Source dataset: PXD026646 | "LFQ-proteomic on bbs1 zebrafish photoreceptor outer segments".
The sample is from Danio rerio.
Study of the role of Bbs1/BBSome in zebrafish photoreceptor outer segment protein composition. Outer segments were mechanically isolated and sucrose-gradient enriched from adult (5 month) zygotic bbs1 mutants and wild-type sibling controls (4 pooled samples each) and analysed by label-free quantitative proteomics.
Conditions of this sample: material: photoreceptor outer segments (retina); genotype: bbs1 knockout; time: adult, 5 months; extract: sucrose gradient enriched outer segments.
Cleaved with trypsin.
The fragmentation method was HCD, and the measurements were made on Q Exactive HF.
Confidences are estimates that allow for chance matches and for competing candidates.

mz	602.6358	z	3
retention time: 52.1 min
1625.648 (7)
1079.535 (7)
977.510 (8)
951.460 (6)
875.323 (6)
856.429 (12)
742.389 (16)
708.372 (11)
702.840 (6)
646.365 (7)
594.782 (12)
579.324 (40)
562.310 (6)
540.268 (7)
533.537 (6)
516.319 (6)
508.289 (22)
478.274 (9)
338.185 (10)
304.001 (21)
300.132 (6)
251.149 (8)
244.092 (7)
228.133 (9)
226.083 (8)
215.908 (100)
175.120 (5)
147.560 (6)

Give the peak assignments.
| m/z | ion |
|---|---|
| 175.120 | y1 +R |
| 338.185 | y2 +Y |
| 508.289 | y4 +AV |
| 742.389 | y6 +YA |
| 856.429 | y7 +N |
| 251.149 | b2 +HL |
| 478.274 | b4 +NL |
| 579.324 | b5 +T |
| 708.372 | b6 +E |

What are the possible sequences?
  HLNLTENQNYAAVYR	0.99

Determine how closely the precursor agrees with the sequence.
Expected m/z 602.6358; deviation 0.0 ppm.

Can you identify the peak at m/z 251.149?
The ion b2 accounts for m/z 251.149: the first 2 residues (HL), charge 1+.

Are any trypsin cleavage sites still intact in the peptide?
It has none.

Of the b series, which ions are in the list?
b2, b4, b5 and b6.